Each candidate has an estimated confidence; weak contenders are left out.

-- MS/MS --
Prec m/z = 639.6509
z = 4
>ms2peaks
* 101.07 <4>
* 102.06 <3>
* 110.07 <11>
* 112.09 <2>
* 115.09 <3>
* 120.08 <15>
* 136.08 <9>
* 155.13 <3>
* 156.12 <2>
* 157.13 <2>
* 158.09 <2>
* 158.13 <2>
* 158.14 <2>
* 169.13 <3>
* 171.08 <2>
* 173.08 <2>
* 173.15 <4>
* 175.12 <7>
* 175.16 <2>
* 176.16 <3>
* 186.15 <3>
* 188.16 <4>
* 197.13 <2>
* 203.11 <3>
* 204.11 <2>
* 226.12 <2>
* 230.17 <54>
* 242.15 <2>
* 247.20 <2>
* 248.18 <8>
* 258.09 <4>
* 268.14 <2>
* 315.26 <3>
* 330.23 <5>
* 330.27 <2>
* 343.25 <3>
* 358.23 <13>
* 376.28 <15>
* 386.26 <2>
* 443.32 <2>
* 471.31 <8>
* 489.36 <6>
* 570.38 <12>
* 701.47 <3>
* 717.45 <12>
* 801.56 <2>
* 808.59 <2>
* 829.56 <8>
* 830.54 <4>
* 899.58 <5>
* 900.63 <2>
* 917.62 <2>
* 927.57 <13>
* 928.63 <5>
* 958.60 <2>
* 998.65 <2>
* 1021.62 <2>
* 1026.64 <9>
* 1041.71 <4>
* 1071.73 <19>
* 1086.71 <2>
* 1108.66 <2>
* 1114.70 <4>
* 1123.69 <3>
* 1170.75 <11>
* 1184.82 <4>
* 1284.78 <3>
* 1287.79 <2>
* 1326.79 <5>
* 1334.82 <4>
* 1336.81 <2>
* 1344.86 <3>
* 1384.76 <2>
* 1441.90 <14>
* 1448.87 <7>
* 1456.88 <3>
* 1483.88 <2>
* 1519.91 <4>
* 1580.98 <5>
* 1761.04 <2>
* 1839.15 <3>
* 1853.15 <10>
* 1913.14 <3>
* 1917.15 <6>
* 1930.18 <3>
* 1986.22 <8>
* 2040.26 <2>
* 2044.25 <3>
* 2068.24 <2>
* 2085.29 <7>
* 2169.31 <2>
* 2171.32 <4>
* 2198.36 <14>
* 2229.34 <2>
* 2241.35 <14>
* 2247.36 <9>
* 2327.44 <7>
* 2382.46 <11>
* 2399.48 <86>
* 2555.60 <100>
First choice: (+229.16)-QIVFLQRPC(+57.02)LPQK(+229.16)IK(+229.16)
How sure: 99%
Formula: C110[13C]12H206N27[15N]3O26S
Protein: Raftlin (RFTN1, Q14699)
Residues: 425-439
Neutral mass: 2554.574 Da
Peak identities:
immonium Q 101.07
immonium R-NH3 112.09
immonium F 120.08
tag ion 230.17
a1 330.23
b1 358.23
y1 376.28
a2 443.32
b2 471.31
y2 489.36
b3 570.38
b4 717.45
b5 830.54
b6 958.60
y5 1071.73
a7 1086.71
b7 1114.70
y6 1184.82
y7 1344.86
y8 1441.90
y9-NH3 1580.98
y11 1839.15
y12 1986.22
y13 2085.29
y14 2198.36
parent 2555.60

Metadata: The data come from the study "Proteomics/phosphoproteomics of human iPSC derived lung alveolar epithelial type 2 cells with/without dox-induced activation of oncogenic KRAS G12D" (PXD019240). The sample was obtained from Homo sapiens. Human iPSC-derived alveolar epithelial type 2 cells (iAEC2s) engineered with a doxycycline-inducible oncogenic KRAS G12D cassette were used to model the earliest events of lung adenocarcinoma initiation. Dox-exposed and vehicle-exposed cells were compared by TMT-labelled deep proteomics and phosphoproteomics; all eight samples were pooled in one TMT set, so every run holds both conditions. Sample conditions: strain: iPSC line with NKX2-1 GFP and SFTPC tdTomato reporters; material: iPSC-derived alveolar epithelial type 2 cells; genotype: doxycycline-inducible KRAS G12D in AAVS1; extract: whole proteome; tmt mix: doxycycline vs vehicle. The peptides come from proteins digested with trypsin. Measured on Q Exactive HF-X. The software merged each recognised isotope cluster into one peak at charge 1.